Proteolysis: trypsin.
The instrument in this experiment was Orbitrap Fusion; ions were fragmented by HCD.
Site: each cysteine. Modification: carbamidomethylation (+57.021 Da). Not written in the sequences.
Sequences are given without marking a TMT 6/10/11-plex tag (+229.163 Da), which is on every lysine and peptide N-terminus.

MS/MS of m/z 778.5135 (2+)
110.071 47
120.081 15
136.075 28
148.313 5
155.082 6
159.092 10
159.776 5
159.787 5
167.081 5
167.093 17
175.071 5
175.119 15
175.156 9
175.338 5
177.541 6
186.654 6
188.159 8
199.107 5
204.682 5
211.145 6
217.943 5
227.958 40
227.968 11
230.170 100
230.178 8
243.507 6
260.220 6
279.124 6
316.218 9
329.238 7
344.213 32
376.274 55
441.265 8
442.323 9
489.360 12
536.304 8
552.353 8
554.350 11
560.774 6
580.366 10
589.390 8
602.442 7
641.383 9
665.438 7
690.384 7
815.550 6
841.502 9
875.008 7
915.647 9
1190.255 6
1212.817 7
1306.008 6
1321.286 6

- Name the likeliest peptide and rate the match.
  #1 NPLSVTILIK [99%]

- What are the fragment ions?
  376.274 [y1] | 489.360 [y2] | 602.442 [y3] | 915.647 [y6] | 1212.817 [y9] | 344.213 [b1] | 441.265 [b2] | 554.350 [b3] | 641.383 [b4] | 841.502 [b6] | 316.218 [a1] | 230.170 [cleaved tag]

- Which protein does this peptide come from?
  Chaperonin containing TCP1 subunit 6 (CCT6, Q9VXQ5), residues 370 to 379.

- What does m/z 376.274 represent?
  The m/z 376.274 peak is y1, meaning the last residue (K), charge 1+.

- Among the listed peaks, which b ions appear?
  b1, b2, b3, b4 and b6.